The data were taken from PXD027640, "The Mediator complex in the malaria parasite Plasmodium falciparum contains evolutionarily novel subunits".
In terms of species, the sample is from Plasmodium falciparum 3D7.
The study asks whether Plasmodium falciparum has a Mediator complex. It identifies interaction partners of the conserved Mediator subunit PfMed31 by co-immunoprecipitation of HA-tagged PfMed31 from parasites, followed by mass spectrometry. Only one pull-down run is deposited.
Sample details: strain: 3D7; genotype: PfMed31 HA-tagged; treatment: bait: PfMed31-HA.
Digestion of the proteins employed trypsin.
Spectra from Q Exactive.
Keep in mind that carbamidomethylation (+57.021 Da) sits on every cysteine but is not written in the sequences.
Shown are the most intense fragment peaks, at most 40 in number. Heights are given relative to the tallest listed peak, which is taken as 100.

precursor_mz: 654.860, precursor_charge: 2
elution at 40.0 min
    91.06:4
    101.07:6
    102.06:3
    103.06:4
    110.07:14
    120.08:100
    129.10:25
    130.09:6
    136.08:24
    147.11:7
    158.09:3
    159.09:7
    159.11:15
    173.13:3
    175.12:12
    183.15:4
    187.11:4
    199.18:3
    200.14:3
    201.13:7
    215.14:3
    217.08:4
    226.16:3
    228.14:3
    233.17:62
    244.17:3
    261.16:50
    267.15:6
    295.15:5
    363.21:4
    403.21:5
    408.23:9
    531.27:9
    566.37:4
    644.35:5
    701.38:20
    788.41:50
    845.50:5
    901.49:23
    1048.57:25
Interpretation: LFFLSGIQNNR (prob. 90%)
Mods: none | Calculated monoisotopic mass: 1307.6986 Da | Intensity explained: 72% | Backbone bonds with an ion: 8 of 10 | From protein: Small ribosomal subunit assembling AARP2 protein (PF3D7_0106700, Q8I275) | Residues: 207-217 | Organism: Plasmodium falciparum | Neutral mass: 1307.705 Da
Interpreted peaks:
    91.06:4 = ?
    101.07:6 = Imm-Q
    102.06:3 = ?
    103.06:4 = ?
    110.07:14 = ?
    120.08:100 = Imm-F
    129.10:25 = ?
    130.09:6 = ?
    136.08:24 = ?
    147.11:7 = ?
    158.09:3 = y(1)-NH3
    159.09:7 = ?
    159.11:15 = ?
    173.13:3 = LS-CO internal
    175.12:12 = y(1)
    183.15:4 = ?
    187.11:4 = ?
    199.18:3 = ?
    200.14:3 = ?
    201.13:7 = LS internal
    215.14:3 = ?
    217.08:4 = ?
    226.16:3 = ?
    228.14:3 = ?
    233.17:62 = a(2)
    244.17:3 = ?
    261.16:50 = b(2)
    267.15:6 = FF-CO internal
    295.15:5 = FF internal
    363.21:4 = ?
    403.21:5 = y(3)
    408.23:9 = b(3)
    531.27:9 = y(4)
    566.37:4 = ?
    644.35:5 = y(5)
    701.38:20 = y(6)
    788.41:50 = y(7)
    845.50:5 = ?
    901.49:23 = y(8)
    1048.57:25 = y(9)